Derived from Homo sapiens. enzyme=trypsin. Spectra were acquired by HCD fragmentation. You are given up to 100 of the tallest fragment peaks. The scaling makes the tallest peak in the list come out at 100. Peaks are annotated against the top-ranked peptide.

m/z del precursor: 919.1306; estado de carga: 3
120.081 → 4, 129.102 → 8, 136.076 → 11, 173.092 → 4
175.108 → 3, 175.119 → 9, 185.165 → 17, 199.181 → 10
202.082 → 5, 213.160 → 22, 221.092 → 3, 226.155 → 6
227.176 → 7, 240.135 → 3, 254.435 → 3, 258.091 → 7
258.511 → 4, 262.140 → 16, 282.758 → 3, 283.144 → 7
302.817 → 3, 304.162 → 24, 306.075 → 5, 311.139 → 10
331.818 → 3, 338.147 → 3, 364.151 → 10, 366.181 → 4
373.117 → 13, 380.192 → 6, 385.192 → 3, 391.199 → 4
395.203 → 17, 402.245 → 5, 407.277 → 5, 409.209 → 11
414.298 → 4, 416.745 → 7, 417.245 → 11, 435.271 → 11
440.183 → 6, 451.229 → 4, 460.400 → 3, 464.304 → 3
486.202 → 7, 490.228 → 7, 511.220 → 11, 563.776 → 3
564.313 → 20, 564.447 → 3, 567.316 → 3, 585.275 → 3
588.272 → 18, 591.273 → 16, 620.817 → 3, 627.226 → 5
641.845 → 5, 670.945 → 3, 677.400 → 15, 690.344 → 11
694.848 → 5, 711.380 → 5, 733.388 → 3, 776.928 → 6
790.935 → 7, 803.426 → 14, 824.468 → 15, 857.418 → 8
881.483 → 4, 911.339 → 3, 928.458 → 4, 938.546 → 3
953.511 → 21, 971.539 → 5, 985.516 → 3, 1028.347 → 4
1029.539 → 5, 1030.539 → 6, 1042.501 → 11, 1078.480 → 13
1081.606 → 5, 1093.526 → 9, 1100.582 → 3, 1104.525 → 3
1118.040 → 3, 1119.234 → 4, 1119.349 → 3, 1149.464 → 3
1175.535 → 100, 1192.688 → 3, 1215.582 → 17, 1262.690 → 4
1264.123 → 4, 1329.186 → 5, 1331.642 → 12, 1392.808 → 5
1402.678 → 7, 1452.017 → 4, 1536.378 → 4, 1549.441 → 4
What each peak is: 175.119 y1; 304.162 y2; 490.228 y4; 591.273 y5; 690.344 y6; 803.426 y7; 1078.480 y9; 1175.535 y10; 588.272 y10(2+); 1402.678 y13; 227.176 b2; 435.271 b4; 564.313 b5; 677.400 b6; 824.468 b7; 953.511 b8; 1081.606 b9; 641.845 b11(2+); 790.935 b15(2+); 199.181 a2; 407.277 a4; 185.165 internal-LV-28; 202.082 internal-SN; 213.160 internal-LV; 258.091 internal-PC[Carbamidomethyl]; 338.147 internal-AHE; 373.117 internal-PC[Carbamidomethyl]D; 380.192 internal-HEI; 451.229 internal-LAHE; 486.202 internal-PC[Carbamidomethyl]DL; 585.275 internal-PC[Carbamidomethyl]DLV; 120.081 immonium F
Rank 1: LLAHEIFEKSNAAGVPC[Carbamidomethyl]DLVTGEER (confident)
Theoretical neutral mass: 2754.3647 Da; Precursor mass error: +1.9 ppm; From protein: ATP-dependent RNA helicase SUPV3L1, mitochondrial (SUPV3L1, Q8IYB8); Residues: 235-259; Observed mass: 2754.370 Da; Order not fixed by the main ion series: A3-H4, S10-N11, A13-V15, C17-D18, G22-E23